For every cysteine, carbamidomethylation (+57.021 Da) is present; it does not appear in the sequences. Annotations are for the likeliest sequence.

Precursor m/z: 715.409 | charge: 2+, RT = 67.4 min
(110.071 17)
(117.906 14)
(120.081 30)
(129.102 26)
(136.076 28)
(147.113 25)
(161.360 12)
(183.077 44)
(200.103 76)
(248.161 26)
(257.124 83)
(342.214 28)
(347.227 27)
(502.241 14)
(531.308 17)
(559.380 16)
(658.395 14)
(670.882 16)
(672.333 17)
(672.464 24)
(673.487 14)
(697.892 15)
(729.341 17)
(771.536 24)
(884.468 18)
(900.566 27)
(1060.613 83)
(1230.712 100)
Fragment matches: 147.113: y1 +K, 248.161: y2 +T, 347.227: y3 +V, 559.380: y5 +LV, 672.464: y6 +L, 771.536: y7 +V, 900.566: y8 +E, 1060.613: y9 +C, 1230.712: y11 +GL, 200.103: b2 +AQ, 257.124: b3 +G, 129.102: y1-H2O, 670.882: y12-H2O 2+, 183.077: b2-NH3
Plausible peptides:
1. AQGLCEVLLVVTK (firm, 99%)
Modified residues: only the fixed ones
Monoisotopic mass: 1428.8010 Da
Cleavages seen: 10 of 12
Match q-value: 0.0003
Measured neutral mass: 1428.803 Da

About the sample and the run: Species sampled: Homo sapiens. Conditions of this sample: material: cell lysate affinity pull-down. The proteins had been digested by trypsin. Acquisition details: instrument Q Exactive Plus, fragmentation HCD.